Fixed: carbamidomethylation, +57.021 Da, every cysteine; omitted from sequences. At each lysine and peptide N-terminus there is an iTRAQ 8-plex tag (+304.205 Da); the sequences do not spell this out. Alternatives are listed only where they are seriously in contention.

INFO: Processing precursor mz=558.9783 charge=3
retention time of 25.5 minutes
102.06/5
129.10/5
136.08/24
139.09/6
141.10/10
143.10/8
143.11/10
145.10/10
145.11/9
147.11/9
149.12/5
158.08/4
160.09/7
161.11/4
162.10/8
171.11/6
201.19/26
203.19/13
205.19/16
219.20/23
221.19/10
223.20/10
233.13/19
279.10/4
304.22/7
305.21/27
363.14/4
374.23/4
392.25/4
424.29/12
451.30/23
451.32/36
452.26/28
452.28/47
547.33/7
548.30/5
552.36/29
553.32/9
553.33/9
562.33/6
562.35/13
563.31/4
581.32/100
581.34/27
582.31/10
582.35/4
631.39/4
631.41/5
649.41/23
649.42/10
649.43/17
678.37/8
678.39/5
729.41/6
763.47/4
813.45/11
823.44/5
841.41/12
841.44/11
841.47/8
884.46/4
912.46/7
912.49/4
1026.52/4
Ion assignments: y1 451.32; y2 552.36; y3 649.42; y4 763.47; b1 452.28; b2 581.32; b3 678.37; b4 841.44; b5 912.49; b6 1026.52; y3-H2O 631.41; b2-H2O 563.31; b4-H2O 823.44; a1 424.29; a2 553.33; a4 813.45; precursor-NH3^3 553.32; imm(E) 102.06; imm(Y) 136.08; cleaved tag 305.21
First choice: FEPYANPTK
Probability correct: 99%
PTMs: only the fixed ones
Molecular formula: C64[13C]14H119N17[15N]2O21
Calculated monoisotopic mass: 1673.9238 Da
Share of listed intensity explained: 45%
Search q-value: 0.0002
Measured neutral mass: 1673.913 Da
Residues whose order the peaks leave open: none

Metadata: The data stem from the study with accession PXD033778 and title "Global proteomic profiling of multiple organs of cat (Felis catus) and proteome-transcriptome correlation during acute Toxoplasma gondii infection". Taxon: Felis catus. Sample conditions: time: 7 days post-infection. The digestion used trypsin. The peptides were measured on TripleTOF 5600.